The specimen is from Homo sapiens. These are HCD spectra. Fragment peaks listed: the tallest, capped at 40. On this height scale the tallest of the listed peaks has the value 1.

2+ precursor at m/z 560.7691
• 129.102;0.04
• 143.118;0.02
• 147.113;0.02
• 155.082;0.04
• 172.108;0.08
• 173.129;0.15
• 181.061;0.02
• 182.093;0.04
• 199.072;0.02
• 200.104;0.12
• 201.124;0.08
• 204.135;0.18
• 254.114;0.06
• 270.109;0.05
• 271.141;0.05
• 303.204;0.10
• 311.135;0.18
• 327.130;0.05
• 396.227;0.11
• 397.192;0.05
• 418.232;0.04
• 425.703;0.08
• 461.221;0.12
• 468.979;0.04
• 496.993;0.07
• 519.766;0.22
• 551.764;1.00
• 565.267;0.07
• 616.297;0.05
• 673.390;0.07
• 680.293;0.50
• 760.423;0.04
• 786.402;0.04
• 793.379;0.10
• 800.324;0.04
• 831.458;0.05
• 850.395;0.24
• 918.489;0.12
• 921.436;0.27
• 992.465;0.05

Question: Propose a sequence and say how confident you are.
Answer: QAAGLDM(+15.99)DVGK (99%)

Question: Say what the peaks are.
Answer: y1+ = 147.113, y2+ = 204.135, y3+ = 303.204, y4+ = 418.232, y5+ = 565.267, y6+ = 680.293, y7+ = 793.379, y7++ = 397.192, y8+ = 850.395, y8++ = 425.703, y9+ = 921.436, y9++ = 461.221, y10+ = 992.465, b2+ = 200.104, b3+ = 271.141, y1-H2O+ = 129.102, y6-CH4SO+ = 616.297, y8-CH4SO+ = 786.402, b2-H2O+ = 182.093, b3-NH3+ = 254.114, b4-NH3+ = 311.135, b8-H2O+ = 800.324, a2+ = 172.108, precursor-H2O++ = 551.764

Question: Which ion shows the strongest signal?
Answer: Ion: precursor-H2O++. m/z: 551.764. Corresponds to the whole peptide after loss of water.